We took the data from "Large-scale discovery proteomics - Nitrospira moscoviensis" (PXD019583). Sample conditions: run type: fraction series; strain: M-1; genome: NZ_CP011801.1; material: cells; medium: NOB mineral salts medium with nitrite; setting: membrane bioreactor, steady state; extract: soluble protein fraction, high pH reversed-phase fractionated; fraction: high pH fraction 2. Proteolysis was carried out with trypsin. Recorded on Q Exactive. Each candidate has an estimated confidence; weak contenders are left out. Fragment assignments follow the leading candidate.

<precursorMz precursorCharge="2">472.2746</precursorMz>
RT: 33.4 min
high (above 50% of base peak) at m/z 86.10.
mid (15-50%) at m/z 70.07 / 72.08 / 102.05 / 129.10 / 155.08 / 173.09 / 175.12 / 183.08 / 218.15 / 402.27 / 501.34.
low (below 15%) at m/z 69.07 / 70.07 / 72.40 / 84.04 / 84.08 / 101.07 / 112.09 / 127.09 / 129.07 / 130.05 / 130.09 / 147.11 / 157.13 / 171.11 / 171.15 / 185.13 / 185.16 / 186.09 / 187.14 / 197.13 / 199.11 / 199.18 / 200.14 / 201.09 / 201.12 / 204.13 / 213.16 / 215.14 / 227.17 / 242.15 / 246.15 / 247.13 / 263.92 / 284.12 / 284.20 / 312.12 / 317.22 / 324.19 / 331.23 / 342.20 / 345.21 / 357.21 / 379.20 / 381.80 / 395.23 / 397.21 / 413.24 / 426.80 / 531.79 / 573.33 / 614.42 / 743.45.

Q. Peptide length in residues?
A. 9 residues in total.

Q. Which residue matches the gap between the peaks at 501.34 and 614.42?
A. Taking the difference yields 113.08, in agreement with leucine or isoleucine (L/I), residue mass 113.08.

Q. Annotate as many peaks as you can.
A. 72.08 -> imm. V | 84.04 -> imm. E-H2O | 84.08 -> imm. K-NH3 | 86.10 -> imm. L/I | 102.05 -> a_1 | 129.10 -> y_1-H2O | 130.09 -> y_1-NH3 | 147.11 -> y_1 | 157.13 -> internal AI-CO | 171.11 -> internal VA | 173.09 -> a_2 | 183.08 -> b_2-H2O | 185.13 -> internal AI | 185.16 -> internal IV-CO | 200.14 -> y_2-H2O | 201.09 -> b_2 | 201.12 -> y_2-NH3 | 213.16 -> internal IV | 218.15 -> y_2 | 284.20 -> internal IVA | 312.12 -> b_3-H2O | 324.19 -> internal EIV-H2O | 331.23 -> y_3 | 342.20 -> internal EIV | 402.27 -> y_4 | 413.24 -> internal AEIV | 501.34 -> y_5 | 614.42 -> y_6

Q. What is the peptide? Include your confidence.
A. EAEIVAIAK
Match confidence: 99%
Not ruled out: none

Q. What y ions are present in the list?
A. y1, y2, y3, y4, y5 and y6.

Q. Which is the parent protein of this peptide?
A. Glutamine--fructose-6-phosphate aminotransferase [isomerizing] (glmS, A0A0K2GGT3), residues 452 to 460.

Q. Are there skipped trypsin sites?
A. There are none.

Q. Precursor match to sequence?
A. Theory gives m/z 472.2766; the error is then -4.2 ppm.